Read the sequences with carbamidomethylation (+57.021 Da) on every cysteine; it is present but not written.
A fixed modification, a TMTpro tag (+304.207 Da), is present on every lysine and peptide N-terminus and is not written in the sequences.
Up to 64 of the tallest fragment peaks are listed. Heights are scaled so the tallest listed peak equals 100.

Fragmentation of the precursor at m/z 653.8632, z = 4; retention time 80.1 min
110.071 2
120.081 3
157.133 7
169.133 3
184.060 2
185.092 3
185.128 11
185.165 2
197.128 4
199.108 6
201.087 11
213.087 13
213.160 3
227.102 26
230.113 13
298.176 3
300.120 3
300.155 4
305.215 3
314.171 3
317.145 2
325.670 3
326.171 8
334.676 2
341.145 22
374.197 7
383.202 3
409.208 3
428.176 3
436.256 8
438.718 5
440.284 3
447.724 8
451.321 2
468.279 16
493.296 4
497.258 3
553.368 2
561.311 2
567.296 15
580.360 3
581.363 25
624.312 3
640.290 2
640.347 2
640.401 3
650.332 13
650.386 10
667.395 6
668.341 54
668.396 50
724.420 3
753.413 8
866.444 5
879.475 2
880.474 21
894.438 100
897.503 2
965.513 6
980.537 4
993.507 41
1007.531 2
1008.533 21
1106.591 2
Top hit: TSPYPVILSFENHVDSAK (0.60); or another sequence or form (0.40)
Assigned peaks: imm. H 110.071, imm. F 120.081, intact tag 305.215, y1 451.321, b2 493.296, y4 724.420, b4 753.413, b15-18^2 993.507

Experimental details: Biological source: Homo sapiens. The sample: material: cells. The protein sample was treated with trypsin for digestion. The spectra were recorded with HCD fragmentation.